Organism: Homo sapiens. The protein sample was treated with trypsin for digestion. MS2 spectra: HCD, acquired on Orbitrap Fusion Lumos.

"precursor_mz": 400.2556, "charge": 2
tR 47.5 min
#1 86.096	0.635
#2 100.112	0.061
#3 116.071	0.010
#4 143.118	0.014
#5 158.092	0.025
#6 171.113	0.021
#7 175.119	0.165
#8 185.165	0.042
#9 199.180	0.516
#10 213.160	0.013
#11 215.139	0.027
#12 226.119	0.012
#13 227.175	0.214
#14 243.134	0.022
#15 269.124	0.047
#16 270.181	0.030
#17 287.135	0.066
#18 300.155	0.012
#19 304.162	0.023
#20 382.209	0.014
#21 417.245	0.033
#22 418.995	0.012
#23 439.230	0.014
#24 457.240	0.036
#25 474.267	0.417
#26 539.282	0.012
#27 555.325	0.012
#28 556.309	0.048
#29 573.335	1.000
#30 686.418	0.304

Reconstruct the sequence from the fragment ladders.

At charge 2+, a precursor m/z of 400.2556 gives a neutral mass of 798.497 Da.

With water plus a proton (19.018) as the starting point, the y ladder from the C-terminus reads:
y1 175.119: +156.101 = R
y2 304.162: +129.043 = E
y3 417.245: +113.083 = L/I
y4 474.267: +57.022 = G
y5 573.335: +99.068 = V
y6 686.418: +113.083 = L/I
What remains between the final y ion and the whole peptide (MH+)? 113.09 = L/I

The matched peptide reads ILVGLER and has a calculated mass of 798.496 Da. Caveat: nothing in these steps tells L from I.

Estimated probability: 99%
Peak labels:
- 86.096: immonium L/I
- 143.118: int GL-CO
- 158.092: y1-NH3
- 171.113: int GL
- 175.119: y1
- 185.165: int LV-CO
- 199.180: a2
- 213.160: int LV
- 215.139: int LE-CO
- 227.175: b2
- 243.134: int LE
- 270.181: int LVG
- 287.135: y2-NH3
- 300.155: int GLE
- 304.162: y2
- 417.245: y3
- 457.240: y4-NH3
- 474.267: y4
- 555.325: y5-H2O
- 556.309: y5-NH3
- 573.335: y5
- 686.418: y6